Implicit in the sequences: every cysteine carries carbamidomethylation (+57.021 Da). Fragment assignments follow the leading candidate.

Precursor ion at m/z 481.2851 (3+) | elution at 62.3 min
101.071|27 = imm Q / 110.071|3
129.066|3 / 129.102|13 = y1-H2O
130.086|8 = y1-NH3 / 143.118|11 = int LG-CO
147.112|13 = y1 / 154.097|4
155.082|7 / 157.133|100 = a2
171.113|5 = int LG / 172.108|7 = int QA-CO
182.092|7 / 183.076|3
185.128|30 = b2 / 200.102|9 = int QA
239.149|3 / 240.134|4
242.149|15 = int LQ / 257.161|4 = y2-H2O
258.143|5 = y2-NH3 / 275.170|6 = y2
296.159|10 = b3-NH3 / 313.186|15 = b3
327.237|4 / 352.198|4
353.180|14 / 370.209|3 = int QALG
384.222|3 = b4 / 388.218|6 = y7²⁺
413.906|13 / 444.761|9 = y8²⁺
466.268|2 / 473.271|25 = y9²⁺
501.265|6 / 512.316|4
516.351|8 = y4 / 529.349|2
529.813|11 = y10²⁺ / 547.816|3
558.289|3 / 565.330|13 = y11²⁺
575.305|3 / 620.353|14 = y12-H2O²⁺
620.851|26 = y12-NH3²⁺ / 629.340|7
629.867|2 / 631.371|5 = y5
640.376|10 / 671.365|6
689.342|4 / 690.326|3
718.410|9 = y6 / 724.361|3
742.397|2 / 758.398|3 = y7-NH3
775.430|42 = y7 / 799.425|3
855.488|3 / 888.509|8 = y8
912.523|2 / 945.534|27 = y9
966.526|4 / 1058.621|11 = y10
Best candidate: ALQALGLGSDKIQK [confident]
Monoisotopic mass: 1440.8300 Da
Precursor error: +2.4 ppm
Source protein: ClpC (BATR1942_19040, A0ABN3ZFB9)
Residues: 49-62
Measured neutral mass: 1440.833 Da
Apparently also in the isolation window: LRLEQLNEAEVK (3+, m/z 481.27): b4 512.316; y5 575.305; b5 640.376; y6 689.342

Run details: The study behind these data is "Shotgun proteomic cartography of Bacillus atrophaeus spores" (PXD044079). Sample source (organism): Bacillus atrophaeus ATCC 9372. Enzymatic digestion was performed using trypsin. MS used: Q Exactive HF.